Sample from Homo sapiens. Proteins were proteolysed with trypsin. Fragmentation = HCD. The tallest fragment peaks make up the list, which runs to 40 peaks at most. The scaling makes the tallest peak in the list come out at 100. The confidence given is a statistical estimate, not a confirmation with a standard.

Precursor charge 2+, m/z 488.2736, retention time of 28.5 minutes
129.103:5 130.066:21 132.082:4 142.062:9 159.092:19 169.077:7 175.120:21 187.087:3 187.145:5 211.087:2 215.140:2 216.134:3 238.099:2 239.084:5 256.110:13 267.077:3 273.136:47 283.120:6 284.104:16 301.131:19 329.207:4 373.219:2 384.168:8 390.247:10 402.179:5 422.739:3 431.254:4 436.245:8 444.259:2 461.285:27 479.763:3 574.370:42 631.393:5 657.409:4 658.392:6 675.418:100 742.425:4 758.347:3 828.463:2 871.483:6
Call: NWTLASKR, 99%
Modifications: none
Chemical formula: C43H70N14O12
Theoretical neutral mass: 974.5298 Da
Precursor mass error: +3.0 ppm
Explained intensity: 78%
Protein: PWWP domain-containing DNA repair factor 3A (PWWP3A, Q2TAK8)
Organism: Homo sapiens
Residues the ladder does not order: S6-K7
Explained peaks:
mz,ion
175.12,y1
390.25,y3
461.29,y4
574.37,y5
675.42,y6
431.25,y7++
301.13,b2
402.18,b3
373.22,y3-NH3
444.26,y4-NH3
657.41,y6-H2O
658.39,y6-NH3
329.21,y6-H2O++
422.74,y7-NH3++
283.12,b2-H2O
284.10,b2-NH3
384.17,b3-H2O
273.14,a2
479.76,prec-NH3++
187.15,int TL-CO
215.14,int TL
216.13,int SK
159.09,imm(W)